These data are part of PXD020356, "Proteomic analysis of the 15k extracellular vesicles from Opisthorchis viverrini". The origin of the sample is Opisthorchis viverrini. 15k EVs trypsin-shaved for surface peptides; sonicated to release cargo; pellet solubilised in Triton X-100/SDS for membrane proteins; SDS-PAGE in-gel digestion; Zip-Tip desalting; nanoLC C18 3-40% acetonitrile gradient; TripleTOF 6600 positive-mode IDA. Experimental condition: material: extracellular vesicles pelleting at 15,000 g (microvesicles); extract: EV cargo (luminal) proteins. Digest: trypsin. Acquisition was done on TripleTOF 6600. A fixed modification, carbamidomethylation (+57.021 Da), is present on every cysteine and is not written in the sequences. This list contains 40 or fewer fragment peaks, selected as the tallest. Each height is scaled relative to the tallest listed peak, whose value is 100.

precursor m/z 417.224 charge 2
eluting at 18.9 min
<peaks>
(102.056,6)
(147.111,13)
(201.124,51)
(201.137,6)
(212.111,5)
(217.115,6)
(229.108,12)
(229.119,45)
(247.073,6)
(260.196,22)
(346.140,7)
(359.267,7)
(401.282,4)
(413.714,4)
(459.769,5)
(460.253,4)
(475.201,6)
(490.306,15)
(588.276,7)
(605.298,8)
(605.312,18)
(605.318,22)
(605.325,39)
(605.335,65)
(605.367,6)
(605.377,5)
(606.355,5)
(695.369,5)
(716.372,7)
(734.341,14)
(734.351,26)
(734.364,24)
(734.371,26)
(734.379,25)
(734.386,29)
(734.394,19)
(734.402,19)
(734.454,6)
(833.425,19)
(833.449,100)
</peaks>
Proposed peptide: VEDMVLK
Posterior probability: 99%
Lower-ranked matches: nothing close
Calculated monoisotopic mass: 832.4364 Da | Backbone bonds with an ion: 6 of 6 | Protein match: BAR domain-containing protein (T265_09265, A0A075A5N2) | Protein positions: 25-31 | Residues the ladder does not order: none
Fragment ions:
102.056	immonium E
147.111	y1
201.124	a2
229.119	b2
260.196	y2
359.267	y3
490.306	y4
605.335	y5
716.372	y6-H2O
734.379	y6
833.449	precursor